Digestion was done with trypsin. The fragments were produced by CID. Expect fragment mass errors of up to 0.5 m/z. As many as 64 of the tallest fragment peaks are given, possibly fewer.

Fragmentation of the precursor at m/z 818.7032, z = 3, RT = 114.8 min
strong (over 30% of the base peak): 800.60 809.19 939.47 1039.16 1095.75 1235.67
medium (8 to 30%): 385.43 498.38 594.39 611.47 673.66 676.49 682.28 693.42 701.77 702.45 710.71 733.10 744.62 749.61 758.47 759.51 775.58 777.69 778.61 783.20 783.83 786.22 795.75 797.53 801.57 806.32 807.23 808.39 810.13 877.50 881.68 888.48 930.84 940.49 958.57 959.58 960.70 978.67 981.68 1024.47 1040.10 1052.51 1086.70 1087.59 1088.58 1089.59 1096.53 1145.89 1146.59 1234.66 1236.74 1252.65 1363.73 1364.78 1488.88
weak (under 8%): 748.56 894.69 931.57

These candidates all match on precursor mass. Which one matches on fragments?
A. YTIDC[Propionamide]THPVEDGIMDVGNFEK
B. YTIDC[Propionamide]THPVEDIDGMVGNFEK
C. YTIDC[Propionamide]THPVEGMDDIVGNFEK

(A)
Matched b and y ions by option: 18 for A, 14 for B and 13 for C.

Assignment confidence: very likely, 85%
What each peak is:
594.39: y5
693.42: y6
808.39: y7
939.47: y8
1052.51: y9
775.58: y14++
894.69: y16++
981.68: y17++
1039.16: y18++
1095.75: y19++
673.66: b11++
701.77: b12++
758.47: b13++
881.68: b15++
930.84: b16++
959.58: b17++
749.61: b13-H2O++
940.49: y8 isotope